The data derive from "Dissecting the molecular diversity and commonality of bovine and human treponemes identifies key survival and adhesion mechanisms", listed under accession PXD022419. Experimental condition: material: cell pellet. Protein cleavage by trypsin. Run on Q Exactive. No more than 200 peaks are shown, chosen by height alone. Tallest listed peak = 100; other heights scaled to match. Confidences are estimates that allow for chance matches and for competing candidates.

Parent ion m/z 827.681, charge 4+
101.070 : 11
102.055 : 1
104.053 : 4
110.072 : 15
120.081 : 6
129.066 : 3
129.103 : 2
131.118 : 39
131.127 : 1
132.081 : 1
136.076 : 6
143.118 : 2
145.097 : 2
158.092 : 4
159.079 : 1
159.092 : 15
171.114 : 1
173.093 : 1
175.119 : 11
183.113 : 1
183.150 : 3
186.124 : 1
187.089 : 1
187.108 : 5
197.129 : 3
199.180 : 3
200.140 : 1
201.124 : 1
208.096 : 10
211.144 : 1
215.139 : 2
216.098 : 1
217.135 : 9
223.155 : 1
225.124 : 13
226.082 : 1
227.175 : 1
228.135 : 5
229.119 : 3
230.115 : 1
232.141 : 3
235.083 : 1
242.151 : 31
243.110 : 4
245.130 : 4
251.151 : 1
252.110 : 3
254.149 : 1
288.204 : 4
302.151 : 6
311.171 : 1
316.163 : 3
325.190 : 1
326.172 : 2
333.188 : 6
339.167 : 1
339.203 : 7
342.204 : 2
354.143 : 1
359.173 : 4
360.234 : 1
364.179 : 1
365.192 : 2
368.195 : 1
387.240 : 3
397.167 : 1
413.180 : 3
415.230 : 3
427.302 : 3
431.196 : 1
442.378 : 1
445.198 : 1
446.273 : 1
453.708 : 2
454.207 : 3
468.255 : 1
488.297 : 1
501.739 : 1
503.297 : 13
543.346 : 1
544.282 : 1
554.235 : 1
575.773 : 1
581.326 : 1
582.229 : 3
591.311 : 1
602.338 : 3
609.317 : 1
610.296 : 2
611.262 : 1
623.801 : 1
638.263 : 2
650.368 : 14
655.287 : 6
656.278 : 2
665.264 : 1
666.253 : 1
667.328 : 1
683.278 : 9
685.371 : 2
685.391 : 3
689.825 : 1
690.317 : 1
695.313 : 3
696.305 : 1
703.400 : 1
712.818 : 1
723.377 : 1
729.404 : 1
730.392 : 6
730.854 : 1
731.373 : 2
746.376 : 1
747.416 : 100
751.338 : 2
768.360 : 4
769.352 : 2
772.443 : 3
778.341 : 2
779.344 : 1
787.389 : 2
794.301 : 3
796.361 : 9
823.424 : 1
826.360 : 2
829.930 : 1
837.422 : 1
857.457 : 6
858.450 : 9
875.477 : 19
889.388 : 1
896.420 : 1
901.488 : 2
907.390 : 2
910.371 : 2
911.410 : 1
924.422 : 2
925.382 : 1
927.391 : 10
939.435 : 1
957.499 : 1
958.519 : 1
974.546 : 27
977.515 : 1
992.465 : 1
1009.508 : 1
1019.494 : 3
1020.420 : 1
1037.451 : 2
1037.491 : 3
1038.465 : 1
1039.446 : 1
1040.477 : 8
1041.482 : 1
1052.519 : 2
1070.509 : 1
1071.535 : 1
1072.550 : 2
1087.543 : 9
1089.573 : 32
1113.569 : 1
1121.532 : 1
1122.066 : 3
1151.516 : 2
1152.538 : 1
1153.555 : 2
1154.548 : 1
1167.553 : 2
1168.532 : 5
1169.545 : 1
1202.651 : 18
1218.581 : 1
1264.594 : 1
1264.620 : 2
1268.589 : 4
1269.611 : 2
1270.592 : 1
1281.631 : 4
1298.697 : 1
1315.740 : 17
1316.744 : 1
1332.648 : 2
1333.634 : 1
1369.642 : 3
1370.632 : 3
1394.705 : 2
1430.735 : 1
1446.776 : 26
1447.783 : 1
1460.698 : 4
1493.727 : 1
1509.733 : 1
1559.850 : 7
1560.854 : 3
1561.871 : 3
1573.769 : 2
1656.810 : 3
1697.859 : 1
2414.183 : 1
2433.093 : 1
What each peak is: 175.119: y1 +R; 360.234: y3 +GK; 488.297: y4 +Q; 602.338: y5 +N; 772.443: y7 +GI; 901.488: y8 +E; 1087.543: y10 +GE; 544.282: y10++; 1218.581: y11 +M; 1332.648: y12 +N; 1460.698: y14 +GA; 730.854: y14++; 1573.769: y15 +I; 787.389: y15++; 173.093: b2 +TA; 359.173: b3 +W; 685.371: b6 +LNV; 158.092: y1-NH3; 145.097: a2; 823.424: parent-NH3++++; 101.070: Imm-Q; 102.055: Imm-E; 104.053: Imm-M; 159.092: Imm-W
Potential peptides: {"TAWLNVPLQLENQQVIGANMGEEGINQGKR": "90%"}
Formula: C142H231N43O46S; Calculated mass: 3306.6779 Da; Cleavages seen: 14 of 29; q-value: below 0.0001; Precursor neutral mass: 3306.695 Da; Order not fixed by the main ion series: T1-A2, L4-V6, P7-V15, G17-A18, G21-E22, G24-I25, G28-K29
Probable second peptide in the scan: LQTGGTDNHLMLIDVQPFGLTGR [z=3] - 232.141: y2; 242.151: b2; 333.188: y3; 446.273: y4; 503.297: y5; 650.368: y6; 747.416: y7; 875.477: y8; 924.422: b9; 974.546: y9; 1089.573: y10; 1202.651: y11; 1281.631: b12; 1315.740: y12; 1394.705: b13; 1446.776: y13; 1509.733: b14